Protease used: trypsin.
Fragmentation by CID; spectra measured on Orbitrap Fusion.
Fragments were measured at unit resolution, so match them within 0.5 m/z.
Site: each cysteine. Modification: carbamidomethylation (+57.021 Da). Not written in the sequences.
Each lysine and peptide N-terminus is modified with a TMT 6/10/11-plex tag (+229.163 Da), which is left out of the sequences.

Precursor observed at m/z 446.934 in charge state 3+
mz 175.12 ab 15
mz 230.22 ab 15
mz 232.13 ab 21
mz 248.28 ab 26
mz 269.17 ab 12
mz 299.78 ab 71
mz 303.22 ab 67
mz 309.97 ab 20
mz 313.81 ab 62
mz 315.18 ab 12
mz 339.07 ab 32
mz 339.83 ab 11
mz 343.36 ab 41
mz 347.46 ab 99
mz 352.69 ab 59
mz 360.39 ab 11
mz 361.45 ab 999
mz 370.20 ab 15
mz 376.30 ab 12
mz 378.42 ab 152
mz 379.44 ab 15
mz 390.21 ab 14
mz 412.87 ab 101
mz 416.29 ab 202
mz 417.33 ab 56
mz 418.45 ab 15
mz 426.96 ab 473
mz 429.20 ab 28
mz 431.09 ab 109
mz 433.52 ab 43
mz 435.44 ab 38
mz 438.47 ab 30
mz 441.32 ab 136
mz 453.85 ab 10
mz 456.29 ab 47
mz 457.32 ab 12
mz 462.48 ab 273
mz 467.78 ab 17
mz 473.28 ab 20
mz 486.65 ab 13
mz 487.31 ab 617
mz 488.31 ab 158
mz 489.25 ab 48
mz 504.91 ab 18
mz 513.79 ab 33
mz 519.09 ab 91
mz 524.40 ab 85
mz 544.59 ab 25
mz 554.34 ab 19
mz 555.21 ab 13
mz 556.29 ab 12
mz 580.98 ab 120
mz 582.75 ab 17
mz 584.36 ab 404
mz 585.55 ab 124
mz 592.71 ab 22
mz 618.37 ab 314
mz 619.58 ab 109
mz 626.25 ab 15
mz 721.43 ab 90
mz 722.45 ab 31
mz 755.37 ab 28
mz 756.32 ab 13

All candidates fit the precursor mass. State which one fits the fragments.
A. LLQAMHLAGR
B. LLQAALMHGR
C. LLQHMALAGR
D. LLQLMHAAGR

C.

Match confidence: very high
Fragment ions: y2 232.13, y3 303.22, b1 343.36, b4++ 361.45, y7++ 378.42, y4 416.29, y4 isotope 417.33, b5++ 426.96, prec-H2O+++ 441.32, b2 456.29, b2 isotope 457.32, b6++ 462.48, y5 487.31, y5 isotope 488.31, b7++ 519.09, b3 584.36, b3 isotope 585.55, y6 618.37, b4 721.43, b4 isotope 722.45, y7 755.37, y7 isotope 756.32